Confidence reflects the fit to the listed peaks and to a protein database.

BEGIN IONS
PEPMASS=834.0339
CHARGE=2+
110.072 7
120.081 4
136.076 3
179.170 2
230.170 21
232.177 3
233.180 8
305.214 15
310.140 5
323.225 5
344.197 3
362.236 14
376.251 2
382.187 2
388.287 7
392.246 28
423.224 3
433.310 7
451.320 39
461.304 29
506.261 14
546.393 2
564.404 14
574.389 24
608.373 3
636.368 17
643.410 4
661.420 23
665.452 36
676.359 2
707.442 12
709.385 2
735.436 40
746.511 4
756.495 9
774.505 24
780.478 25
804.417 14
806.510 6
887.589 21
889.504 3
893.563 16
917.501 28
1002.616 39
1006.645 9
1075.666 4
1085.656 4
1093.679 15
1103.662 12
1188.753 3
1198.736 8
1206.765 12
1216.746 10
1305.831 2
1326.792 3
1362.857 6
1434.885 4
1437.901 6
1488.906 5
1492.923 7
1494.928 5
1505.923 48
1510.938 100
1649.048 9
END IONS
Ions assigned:
  451.320 y1
  564.404 y2
  665.452 y3
  780.478 y4
  893.563 y5
  1006.645 y6
  1093.679 y7
  1206.765 y8
  1305.831 y9
  362.236 b1
  461.304 b2
  574.389 b3
  661.420 b4
  774.505 b5
  887.589 b6
  1002.616 b7
  1103.662 b8
  1216.746 b9
  1075.666 y7-H2O
  1188.753 y8-H2O
  643.410 b4-H2O
  756.495 b5-H2O
  1085.656 b8-H2O
  1198.736 b9-H2O
  433.310 a2
  546.393 a3
  746.511 a5
  305.214 intact tag
What it could be:
* [TMTpro]-GVLSLIDTLK[TMTpro] (firm, 99%)
Chemical formula: C64[13C]14H137N13[15N]4O21; Calculated mass: 1666.0526 Da; Error: +0.4 ppm; Matched intensity: 49%; Backbone bonds with an ion: 9 of 9; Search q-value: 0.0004; Protein: Amyloid-beta A4 precursor protein-binding family B member 2 isoform X1 (APBB2, A0A9F2NCM5); Location: 753-762; Taxon: Python bivittatus; Order not shown by the fragments: none

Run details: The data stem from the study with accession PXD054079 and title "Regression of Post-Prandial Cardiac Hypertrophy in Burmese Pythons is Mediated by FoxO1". Sample from Python bivittatus. Sample conditions: material: heart ventricle tissue; mixed: pooled feeding timepoints (TMT multiplex). Proteolysis was carried out with trypsin. Which instrument? Q Exactive HF-X. Where isotope peaks gave a fragment's charge, it was converted to its singly charged m/z.